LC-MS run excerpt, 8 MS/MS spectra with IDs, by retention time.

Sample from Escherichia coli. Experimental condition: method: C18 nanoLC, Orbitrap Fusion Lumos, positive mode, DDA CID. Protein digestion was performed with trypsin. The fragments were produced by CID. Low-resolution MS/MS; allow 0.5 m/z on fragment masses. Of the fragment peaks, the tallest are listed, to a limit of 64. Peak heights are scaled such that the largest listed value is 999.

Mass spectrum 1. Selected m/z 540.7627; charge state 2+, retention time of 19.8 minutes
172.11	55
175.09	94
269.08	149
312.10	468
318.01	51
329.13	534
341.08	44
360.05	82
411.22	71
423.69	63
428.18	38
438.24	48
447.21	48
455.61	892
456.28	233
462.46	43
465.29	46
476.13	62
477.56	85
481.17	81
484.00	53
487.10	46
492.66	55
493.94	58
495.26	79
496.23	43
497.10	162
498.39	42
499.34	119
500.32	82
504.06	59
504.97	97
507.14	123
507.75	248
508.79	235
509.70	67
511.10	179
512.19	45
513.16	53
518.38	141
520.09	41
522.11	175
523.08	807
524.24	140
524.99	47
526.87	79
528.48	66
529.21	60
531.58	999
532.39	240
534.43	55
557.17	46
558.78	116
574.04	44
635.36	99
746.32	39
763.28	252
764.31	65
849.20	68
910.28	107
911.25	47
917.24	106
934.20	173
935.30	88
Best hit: GIM(ox)QQM(ox)NVK (secure)
Modifications: oxidation on M3 and oxidation on M6
Calculated mass: 1079.5104 Da
Precursor mass error: +0.5 ppm
Measured neutral mass: 1079.511 Da
Fragment assignments:
172.11	55 [unknown]
175.09	94 [unknown]
269.08	149 [unknown]
312.10	468 [unknown]
318.01	51 [b(3)]
329.13	534 [unknown]
341.08	44 [unknown]
360.05	82 [y(3)]
411.22	71 [unknown]
423.69	63 [unknown]
428.18	38 [b(4)-H2O]
438.24	48 [unknown]
447.21	48 [unknown]
455.61	892 [y(7)++]
456.28	233 [unknown]
462.46	43 [unknown]
465.29	46 [unknown]
476.13	62 [unknown]
477.56	85 [unknown]
481.17	81 [unknown]
484.00	53 [unknown]
487.10	46 [unknown]
492.66	55 [unknown]
493.94	58 [unknown]
495.26	79 [unknown]
496.23	43 [unknown]
497.10	162 [unknown]
498.39	42 [unknown]
499.34	119 [unknown]
500.32	82 [unknown]
504.06	59 [unknown]
504.97	97 [unknown]
507.14	123 [y(4)]
507.75	248 [unknown]
508.79	235 [unknown]
509.70	67 [unknown]
511.10	179 [unknown]
512.19	45 [unknown]
513.16	53 [unknown]
518.38	141 [unknown]
520.09	41 [unknown]
522.11	175 [unknown]
523.08	807 [unknown]
524.24	140 [unknown]
524.99	47 [unknown]
526.87	79 [unknown]
528.48	66 [unknown]
529.21	60 [unknown]
531.58	999 [precursor-H2O++]
532.39	240 [unknown]
534.43	55 [unknown]
557.17	46 [b(5)-NH3]
558.78	116 [unknown]
574.04	44 [b(5)]
635.36	99 [y(5)]
746.32	39 [y(6)-NH3]
763.28	252 [y(6)]
764.31	65 [y(6) 13C]
849.20	68 [unknown]
910.28	107 [y(7)]
911.25	47 [y(7) 13C]
917.24	106 [b(8)-NH3]
934.20	173 [b(8)]
935.30	88 [b(8) 13C]

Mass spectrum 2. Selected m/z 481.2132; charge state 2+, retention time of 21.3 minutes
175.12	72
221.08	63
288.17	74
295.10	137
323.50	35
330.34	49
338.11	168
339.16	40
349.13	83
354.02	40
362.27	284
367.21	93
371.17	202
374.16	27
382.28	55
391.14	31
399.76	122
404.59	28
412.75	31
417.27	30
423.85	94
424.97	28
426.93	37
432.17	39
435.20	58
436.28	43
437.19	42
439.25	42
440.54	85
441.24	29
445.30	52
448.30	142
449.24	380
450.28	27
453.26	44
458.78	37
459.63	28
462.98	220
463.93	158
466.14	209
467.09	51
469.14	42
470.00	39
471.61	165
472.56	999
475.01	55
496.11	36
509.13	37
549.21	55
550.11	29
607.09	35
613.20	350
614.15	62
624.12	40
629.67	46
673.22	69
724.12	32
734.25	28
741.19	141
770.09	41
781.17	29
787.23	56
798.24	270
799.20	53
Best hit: YGQM(ox)QYR (secure)
Modifications: oxidation on M4
Calculated mass: 960.4124 Da
Precursor mass error: -0.5 ppm
Measured neutral mass: 960.412 Da
Fragment assignments:
175.12	72 [y(1)]
221.08	63 [b(2)]
288.17	74 [unknown]
295.10	137 [unknown]
323.50	35 [unknown]
330.34	49 [unknown]
338.11	168 [y(2)]
339.16	40 [unknown]
349.13	83 [b(3)]
354.02	40 [unknown]
362.27	284 [unknown]
367.21	93 [unknown]
371.17	202 [y(5)++]
374.16	27 [unknown]
382.28	55 [unknown]
391.14	31 [unknown]
399.76	122 [y(6)++]
404.59	28 [unknown]
412.75	31 [unknown]
417.27	30 [unknown]
423.85	94 [unknown]
424.97	28 [unknown]
426.93	37 [unknown]
432.17	39 [unknown]
435.20	58 [unknown]
436.28	43 [unknown]
437.19	42 [unknown]
439.25	42 [unknown]
440.54	85 [unknown]
441.24	29 [unknown]
445.30	52 [unknown]
448.30	142 [unknown]
449.24	380 [y(3)-NH3]
450.28	27 [y(3)-NH3 13C]
453.26	44 [unknown]
458.78	37 [unknown]
459.63	28 [unknown]
462.98	220 [unknown]
463.93	158 [unknown]
466.14	209 [y(3)]
467.09	51 [y(3) 13C]
469.14	42 [unknown]
470.00	39 [unknown]
471.61	165 [unknown]
472.56	999 [precursor-H2O++]
475.01	55 [unknown]
496.11	36 [b(4)]
509.13	37 [unknown]
549.21	55 [unknown]
550.11	29 [unknown]
607.09	35 [b(5)-NH3]
613.20	350 [y(4)]
614.15	62 [y(4) 13C]
624.12	40 [b(5)]
629.67	46 [unknown]
673.22	69 [unknown]
724.12	32 [unknown]
734.25	28 [unknown]
741.19	141 [y(5)]
770.09	41 [unknown]
781.17	29 [unknown]
787.23	56 [b(6)]
798.24	270 [y(6)]
799.20	53 [y(6) 13C]

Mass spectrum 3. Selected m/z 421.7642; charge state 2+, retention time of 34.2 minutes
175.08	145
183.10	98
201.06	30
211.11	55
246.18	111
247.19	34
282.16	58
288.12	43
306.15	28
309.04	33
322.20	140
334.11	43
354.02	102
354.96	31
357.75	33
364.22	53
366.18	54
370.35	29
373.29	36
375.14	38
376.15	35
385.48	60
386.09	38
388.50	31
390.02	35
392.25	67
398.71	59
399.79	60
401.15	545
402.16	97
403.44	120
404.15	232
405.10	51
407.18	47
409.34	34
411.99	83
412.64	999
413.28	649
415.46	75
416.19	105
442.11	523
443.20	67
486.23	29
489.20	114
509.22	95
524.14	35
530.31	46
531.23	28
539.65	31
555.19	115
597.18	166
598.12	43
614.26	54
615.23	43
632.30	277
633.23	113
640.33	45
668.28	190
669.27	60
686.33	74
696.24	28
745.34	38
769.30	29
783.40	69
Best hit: RAVDILR (probable)
Modifications: none
Calculated mass: 841.5134 Da
Precursor mass error: +0.5 ppm
Measured neutral mass: 841.514 Da
Fragment assignments:
175.08	145 [y(1)]
183.10	98 [unknown]
201.06	30 [unknown]
211.11	55 [b(2)-NH3]
246.18	111 [unknown]
247.19	34 [unknown]
282.16	58 [unknown]
288.12	43 [y(2)]
306.15	28 [unknown]
309.04	33 [b(3)-H2O]
322.20	140 [unknown]
334.11	43 [unknown]
354.02	102 [unknown]
354.96	31 [unknown]
357.75	33 [unknown]
364.22	53 [unknown]
366.18	54 [unknown]
370.35	29 [unknown]
373.29	36 [unknown]
375.14	38 [unknown]
376.15	35 [unknown]
385.48	60 [unknown]
386.09	38 [unknown]
388.50	31 [unknown]
390.02	35 [unknown]
392.25	67 [unknown]
398.71	59 [unknown]
399.79	60 [unknown]
401.15	545 [y(3)]
402.16	97 [y(3) 13C]
403.44	120 [unknown]
404.15	232 [unknown]
405.10	51 [unknown]
407.18	47 [unknown]
409.34	34 [unknown]
411.99	83 [unknown]
412.64	999 [precursor-H2O++]
413.28	649 [unknown]
415.46	75 [unknown]
416.19	105 [unknown]
442.11	523 [b(4)]
443.20	67 [b(4) 13C]
486.23	29 [unknown]
489.20	114 [unknown]
509.22	95 [unknown]
524.14	35 [unknown]
530.31	46 [unknown]
531.23	28 [unknown]
539.65	31 [unknown]
555.19	115 [b(5)]
597.18	166 [y(5)-H2O]
598.12	43 [y(5)-H2O 13C]
614.26	54 [unknown]
615.23	43 [unknown]
632.30	277 [unknown]
633.23	113 [unknown]
640.33	45 [a(6)]
668.28	190 [b(6)]
669.27	60 [unknown]
686.33	74 [y(6)]
696.24	28 [unknown]
745.34	38 [unknown]
769.30	29 [unknown]
783.40	69 [unknown]

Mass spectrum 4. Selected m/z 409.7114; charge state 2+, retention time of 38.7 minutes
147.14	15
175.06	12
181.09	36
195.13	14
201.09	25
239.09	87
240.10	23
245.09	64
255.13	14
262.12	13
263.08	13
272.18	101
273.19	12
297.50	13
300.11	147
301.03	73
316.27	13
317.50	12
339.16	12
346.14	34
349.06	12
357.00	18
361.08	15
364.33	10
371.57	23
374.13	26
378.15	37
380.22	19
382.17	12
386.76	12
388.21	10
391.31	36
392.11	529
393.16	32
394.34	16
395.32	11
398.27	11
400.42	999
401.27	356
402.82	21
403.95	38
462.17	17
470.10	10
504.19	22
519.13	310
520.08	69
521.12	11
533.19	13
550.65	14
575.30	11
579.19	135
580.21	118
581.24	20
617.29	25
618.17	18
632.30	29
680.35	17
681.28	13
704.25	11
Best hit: WLGTADR (probable)
Modifications: none
Calculated mass: 817.4083 Da
Precursor mass error: -0.0 ppm
Measured neutral mass: 817.408 Da
Fragment assignments:
147.14	15 [unknown]
175.06	12 [unknown]
181.09	36 [unknown]
195.13	14 [unknown]
201.09	25 [unknown]
239.09	87 [unknown]
240.10	23 [unknown]
245.09	64 [unknown]
255.13	14 [unknown]
262.12	13 [unknown]
263.08	13 [unknown]
272.18	101 [a(2)]
273.19	12 [unknown]
297.50	13 [unknown]
300.11	147 [b(2)]
301.03	73 [unknown]
316.27	13 [unknown]
317.50	12 [unknown]
339.16	12 [unknown]
346.14	34 [unknown]
349.06	12 [unknown]
357.00	18 [unknown]
361.08	15 [unknown]
364.33	10 [unknown]
371.57	23 [unknown]
374.13	26 [unknown]
378.15	37 [unknown]
380.22	19 [unknown]
382.17	12 [unknown]
386.76	12 [unknown]
388.21	10 [unknown]
391.31	36 [unknown]
392.11	529 [unknown]
393.16	32 [unknown]
394.34	16 [unknown]
395.32	11 [unknown]
398.27	11 [unknown]
400.42	999 [precursor-H2O++]
401.27	356 [unknown]
402.82	21 [unknown]
403.95	38 [unknown]
462.17	17 [unknown]
470.10	10 [unknown]
504.19	22 [unknown]
519.13	310 [y(5)]
520.08	69 [y(5) 13C]
521.12	11 [unknown]
533.19	13 [unknown]
550.65	14 [unknown]
575.30	11 [unknown]
579.19	135 [unknown]
580.21	118 [unknown]
581.24	20 [unknown]
617.29	25 [unknown]
618.17	18 [unknown]
632.30	29 [y(6)]
680.35	17 [unknown]
681.28	13 [unknown]
704.25	11 [unknown]

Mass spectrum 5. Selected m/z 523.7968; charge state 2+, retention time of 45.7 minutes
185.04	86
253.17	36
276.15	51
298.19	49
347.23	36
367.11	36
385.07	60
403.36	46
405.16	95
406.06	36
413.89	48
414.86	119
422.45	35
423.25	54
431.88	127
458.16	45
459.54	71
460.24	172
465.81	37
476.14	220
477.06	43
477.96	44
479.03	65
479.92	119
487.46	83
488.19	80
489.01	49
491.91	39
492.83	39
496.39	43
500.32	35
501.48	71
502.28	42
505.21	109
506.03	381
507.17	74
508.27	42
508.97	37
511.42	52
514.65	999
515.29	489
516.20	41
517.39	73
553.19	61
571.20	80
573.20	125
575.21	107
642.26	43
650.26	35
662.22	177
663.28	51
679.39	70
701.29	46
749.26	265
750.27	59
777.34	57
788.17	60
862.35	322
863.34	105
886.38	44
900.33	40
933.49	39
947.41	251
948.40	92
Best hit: IALSSVAETR (secure)
Modifications: none
Calculated mass: 1045.5768 Da
Precursor mass error: +2.2 ppm
Measured neutral mass: 1045.579 Da
Fragment assignments:
185.04	86 [b(2)]
253.17	36 [unknown]
276.15	51 [y(2)]
298.19	49 [b(3)]
347.23	36 [unknown]
367.11	36 [b(4)-H2O]
385.07	60 [b(4)]
403.36	46 [unknown]
405.16	95 [y(3)]
406.06	36 [y(3) 13C]
413.89	48 [unknown]
414.86	119 [unknown]
422.45	35 [unknown]
423.25	54 [unknown]
431.88	127 [y(8)++]
458.16	45 [unknown]
459.54	71 [unknown]
460.24	172 [unknown]
465.81	37 [unknown]
476.14	220 [y(4)]
477.06	43 [y(4) 13C]
477.96	44 [unknown]
479.03	65 [unknown]
479.92	119 [unknown]
487.46	83 [unknown]
488.19	80 [unknown]
489.01	49 [unknown]
491.91	39 [unknown]
492.83	39 [unknown]
496.39	43 [unknown]
500.32	35 [unknown]
501.48	71 [unknown]
502.28	42 [unknown]
505.21	109 [unknown]
506.03	381 [unknown]
507.17	74 [unknown]
508.27	42 [unknown]
508.97	37 [unknown]
511.42	52 [unknown]
514.65	999 [precursor-H2O++]
515.29	489 [unknown]
516.20	41 [unknown]
517.39	73 [unknown]
553.19	61 [b(6)-H2O]
571.20	80 [b(6)]
573.20	125 [unknown]
575.21	107 [y(5)]
642.26	43 [b(7)]
650.26	35 [unknown]
662.22	177 [y(6)]
663.28	51 [y(6) 13C]
679.39	70 [unknown]
701.29	46 [unknown]
749.26	265 [y(7)]
750.27	59 [y(7) 13C]
777.34	57 [unknown]
788.17	60 [unknown]
862.35	322 [y(8)]
863.34	105 [y(8) 13C]
886.38	44 [unknown]
900.33	40 [unknown]
933.49	39 [y(9)]
947.41	251 [unknown]
948.40	92 [unknown]

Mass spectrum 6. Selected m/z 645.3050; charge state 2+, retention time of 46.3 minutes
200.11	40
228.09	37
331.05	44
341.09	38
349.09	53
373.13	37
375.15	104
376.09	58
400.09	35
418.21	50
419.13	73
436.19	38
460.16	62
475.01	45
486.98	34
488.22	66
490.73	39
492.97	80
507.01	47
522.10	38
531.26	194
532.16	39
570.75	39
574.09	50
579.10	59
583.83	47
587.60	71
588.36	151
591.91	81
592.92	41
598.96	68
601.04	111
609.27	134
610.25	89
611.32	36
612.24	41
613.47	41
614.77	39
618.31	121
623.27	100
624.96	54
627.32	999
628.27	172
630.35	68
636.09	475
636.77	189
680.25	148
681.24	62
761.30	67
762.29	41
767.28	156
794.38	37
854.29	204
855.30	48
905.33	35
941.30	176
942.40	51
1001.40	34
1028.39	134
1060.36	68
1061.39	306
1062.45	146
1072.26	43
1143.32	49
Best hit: GGFSSSSGYELAK (secure)
Modifications: none
Calculated mass: 1288.5935 Da
Precursor mass error: +1.5 ppm
Measured neutral mass: 1288.595 Da
Fragment assignments:
200.11	40 [y(2)-H2O]
228.09	37 [unknown]
331.05	44 [unknown]
341.09	38 [unknown]
349.09	53 [b(4)]
373.13	37 [unknown]
375.15	104 [y(7)-H2O++]
376.09	58 [unknown]
400.09	35 [unknown]
418.21	50 [b(5)-H2O]
419.13	73 [unknown]
436.19	38 [b(5)]
460.16	62 [y(4)]
475.01	45 [unknown]
486.98	34 [unknown]
488.22	66 [unknown]
490.73	39 [unknown]
492.97	80 [unknown]
507.01	47 [unknown]
522.10	38 [unknown]
531.26	194 [unknown]
532.16	39 [unknown]
570.75	39 [unknown]
574.09	50 [unknown]
579.10	59 [unknown]
583.83	47 [unknown]
587.60	71 [unknown]
588.36	151 [y(11)++]
591.91	81 [unknown]
592.92	41 [unknown]
598.96	68 [unknown]
601.04	111 [unknown]
609.27	134 [unknown]
610.25	89 [unknown]
611.32	36 [unknown]
612.24	41 [unknown]
613.47	41 [unknown]
614.77	39 [unknown]
618.31	121 [unknown]
623.27	100 [y(5)]
624.96	54 [unknown]
627.32	999 [unknown]
628.27	172 [unknown]
630.35	68 [unknown]
636.09	475 [precursor-H2O++]
636.77	189 [unknown]
680.25	148 [y(6)]
681.24	62 [y(6) 13C]
761.30	67 [unknown]
762.29	41 [unknown]
767.28	156 [y(7)]
794.38	37 [unknown]
854.29	204 [y(8)]
855.30	48 [y(8) 13C]
905.33	35 [unknown]
941.30	176 [y(9) or b(10)-H2O]
942.40	51 [unknown]
1001.40	34 [unknown]
1028.39	134 [y(10)]
1060.36	68 [unknown]
1061.39	306 [unknown]
1062.45	146 [unknown]
1072.26	43 [b(11)]
1143.32	49 [b(12)]

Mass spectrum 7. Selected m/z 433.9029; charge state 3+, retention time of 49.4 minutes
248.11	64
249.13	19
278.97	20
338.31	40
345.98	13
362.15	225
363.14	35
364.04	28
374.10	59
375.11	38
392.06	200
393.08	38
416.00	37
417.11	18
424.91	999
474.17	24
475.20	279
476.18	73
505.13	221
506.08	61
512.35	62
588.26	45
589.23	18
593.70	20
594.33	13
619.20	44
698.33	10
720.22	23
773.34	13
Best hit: LYLHPEALSEK (probable)
Modifications: none
Calculated mass: 1298.6871 Da
Precursor mass error: -0.1 ppm
Measured neutral mass: 1298.687 Da
Fragment assignments:
248.11	64 [unknown]
249.13	19 [unknown]
278.97	20 [unknown]
338.31	40 [unknown]
345.98	13 [unknown]
362.15	225 [a(3)]
363.14	35 [unknown]
364.04	28 [unknown]
374.10	59 [unknown]
375.11	38 [unknown]
392.06	200 [unknown]
393.08	38 [unknown]
416.00	37 [unknown]
417.11	18 [unknown]
424.91	999 [unknown]
474.17	24 [unknown]
475.20	279 [unknown]
476.18	73 [unknown]
505.13	221 [unknown]
506.08	61 [unknown]
512.35	62 [y(9)++]
588.26	45 [unknown]
589.23	18 [unknown]
593.70	20 [unknown]
594.33	13 [unknown]
619.20	44 [unknown]
698.33	10 [unknown]
720.22	23 [unknown]
773.34	13 [unknown]

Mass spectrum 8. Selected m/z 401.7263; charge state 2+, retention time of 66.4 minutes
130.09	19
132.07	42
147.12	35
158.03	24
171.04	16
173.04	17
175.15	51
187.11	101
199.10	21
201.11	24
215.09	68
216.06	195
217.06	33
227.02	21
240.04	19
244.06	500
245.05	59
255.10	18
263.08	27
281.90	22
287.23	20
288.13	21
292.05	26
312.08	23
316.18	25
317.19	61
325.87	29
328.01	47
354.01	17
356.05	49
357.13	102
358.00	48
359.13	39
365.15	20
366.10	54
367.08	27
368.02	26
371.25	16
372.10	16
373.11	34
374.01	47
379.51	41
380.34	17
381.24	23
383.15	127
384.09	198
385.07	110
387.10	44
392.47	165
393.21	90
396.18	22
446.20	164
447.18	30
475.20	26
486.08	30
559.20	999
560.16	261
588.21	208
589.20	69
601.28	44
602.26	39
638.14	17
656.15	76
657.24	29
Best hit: GWLEGIK (probable)
Modifications: none
Calculated mass: 801.4385 Da
Precursor mass error: -0.6 ppm
Measured neutral mass: 801.438 Da
Fragment assignments:
130.09	19 [unknown]
132.07	42 [unknown]
147.12	35 [y(1)]
158.03	24 [unknown]
171.04	16 [unknown]
173.04	17 [unknown]
175.15	51 [unknown]
187.11	101 [unknown]
199.10	21 [unknown]
201.11	24 [unknown]
215.09	68 [unknown]
216.06	195 [a(2)]
217.06	33 [unknown]
227.02	21 [unknown]
240.04	19 [unknown]
244.06	500 [b(2)]
245.05	59 [unknown]
255.10	18 [unknown]
263.08	27 [unknown]
281.90	22 [unknown]
287.23	20 [unknown]
288.13	21 [unknown]
292.05	26 [unknown]
312.08	23 [unknown]
316.18	25 [unknown]
317.19	61 [y(3)]
325.87	29 [unknown]
328.01	47 [unknown]
354.01	17 [unknown]
356.05	49 [unknown]
357.13	102 [b(3)]
358.00	48 [unknown]
359.13	39 [unknown]
365.15	20 [unknown]
366.10	54 [unknown]
367.08	27 [unknown]
368.02	26 [unknown]
371.25	16 [unknown]
372.10	16 [unknown]
373.11	34 [unknown]
374.01	47 [unknown]
379.51	41 [unknown]
380.34	17 [unknown]
381.24	23 [unknown]
383.15	127 [unknown]
384.09	198 [unknown]
385.07	110 [unknown]
387.10	44 [unknown]
392.47	165 [precursor-H2O++]
393.21	90 [unknown]
396.18	22 [unknown]
446.20	164 [y(4)]
447.18	30 [y(4) 13C]
475.20	26 [unknown]
486.08	30 [unknown]
559.20	999 [y(5)]
560.16	261 [y(5) 13C]
588.21	208 [unknown]
589.20	69 [unknown]
601.28	44 [unknown]
602.26	39 [unknown]
638.14	17 [unknown]
656.15	76 [unknown]
657.24	29 [unknown]